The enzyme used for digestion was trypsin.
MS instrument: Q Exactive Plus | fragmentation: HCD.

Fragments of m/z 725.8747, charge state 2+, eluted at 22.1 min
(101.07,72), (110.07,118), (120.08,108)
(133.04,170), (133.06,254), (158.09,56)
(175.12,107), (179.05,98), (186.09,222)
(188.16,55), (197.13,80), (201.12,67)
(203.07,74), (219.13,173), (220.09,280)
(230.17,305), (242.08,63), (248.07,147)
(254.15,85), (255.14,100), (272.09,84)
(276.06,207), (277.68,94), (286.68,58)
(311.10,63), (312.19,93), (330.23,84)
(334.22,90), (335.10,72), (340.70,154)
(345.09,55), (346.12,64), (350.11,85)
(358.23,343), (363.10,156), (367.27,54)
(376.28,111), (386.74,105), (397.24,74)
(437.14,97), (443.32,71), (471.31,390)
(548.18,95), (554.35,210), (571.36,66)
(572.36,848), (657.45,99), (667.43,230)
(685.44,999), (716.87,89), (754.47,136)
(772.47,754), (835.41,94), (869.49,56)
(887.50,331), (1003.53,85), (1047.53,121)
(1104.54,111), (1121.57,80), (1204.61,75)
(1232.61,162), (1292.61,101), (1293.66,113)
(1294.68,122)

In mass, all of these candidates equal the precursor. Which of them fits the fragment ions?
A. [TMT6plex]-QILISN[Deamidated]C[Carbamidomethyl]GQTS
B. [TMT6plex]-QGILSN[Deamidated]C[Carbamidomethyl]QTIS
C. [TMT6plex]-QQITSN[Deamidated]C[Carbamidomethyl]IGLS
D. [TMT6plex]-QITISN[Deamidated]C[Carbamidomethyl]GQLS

D; [TMT6plex]-QITISN[Deamidated]C[Carbamidomethyl]GQLS. Matching b and y ions: 2 for A, 4 for B, 3 for C and 10 for D.

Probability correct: 99%
Peak annotations:
- 101.07: Q immonium
- 133.04: C(cam) immonium
- 158.09: int GQ-CO
- 186.09: int GQ
- 201.12: y2-H2O+
- 203.07: int SN[Deamidated]
- 219.13: y2+
- 230.17: intact tag
- 248.07: int N[Deamidated]C[Carbamidomethyl]-CO
- 276.06: int N[Deamidated]C[Carbamidomethyl]
- 330.23: a1+
- 345.09: int SN[Deamidated]C[Carbamidomethyl]-H2O
- 346.12: int C[Carbamidomethyl]GQ
- 358.23: b1+
- 363.10: int SN[Deamidated]C[Carbamidomethyl]
- 443.32: a2+
- 471.31: b2+
- 554.35: b3-H2O+
- 572.36: b3+
- 657.45: a4+
- 667.43: b4-H2O+
- 685.44: b4+
- 716.87: precursor-H2O++
- 754.47: b5-H2O+
- 772.47: b5+
- 869.49: b6-H2O+
- 887.50: b6+
- 1047.53: b7+
- 1104.54: b8+
- 1204.61: a9+
- 1232.61: b9+